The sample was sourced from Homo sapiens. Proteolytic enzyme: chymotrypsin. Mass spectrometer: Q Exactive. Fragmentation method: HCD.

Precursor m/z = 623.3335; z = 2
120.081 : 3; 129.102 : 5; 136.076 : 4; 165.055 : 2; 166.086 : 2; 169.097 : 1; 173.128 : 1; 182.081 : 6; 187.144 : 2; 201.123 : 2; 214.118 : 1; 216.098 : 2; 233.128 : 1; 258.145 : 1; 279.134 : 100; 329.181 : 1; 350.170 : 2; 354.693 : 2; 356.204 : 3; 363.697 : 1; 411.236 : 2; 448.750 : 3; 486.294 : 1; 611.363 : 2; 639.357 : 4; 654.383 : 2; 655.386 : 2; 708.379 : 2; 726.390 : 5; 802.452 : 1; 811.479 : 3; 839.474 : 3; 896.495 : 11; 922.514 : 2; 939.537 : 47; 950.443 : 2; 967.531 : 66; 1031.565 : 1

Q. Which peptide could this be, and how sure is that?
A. RAQPSVSLGAPY
Conf.: 99%

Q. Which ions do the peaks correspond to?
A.
- 182.081: y1
- 279.134: y2
- 350.170: y3
- 356.204: b3
- 639.357: b6
- 726.390: b7
- 363.697: b7(2+)
- 839.474: b8
- 896.495: b9
- 448.750: b9(2+)
- 967.531: b10
- 708.379: b7-H2O
- 354.693: b7-H2O(2+)
- 411.236: b8-H2O(2+)
- 611.363: a6
- 811.479: a8
- 939.537: a10
- 169.097: internal-AP
- 173.128: internal-SL-CO
- 201.123: internal-SL
- 258.145: internal-SLG
- 329.181: internal-SLGA
- 136.076: Y immonium

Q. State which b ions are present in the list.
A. b3, b6, b7, b8, b9 and b10.

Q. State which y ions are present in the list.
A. y1, y2 and y3.

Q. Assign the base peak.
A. m/z 279.134 is labelled y2, which refers to the last 2 residues (PY), charge 1+.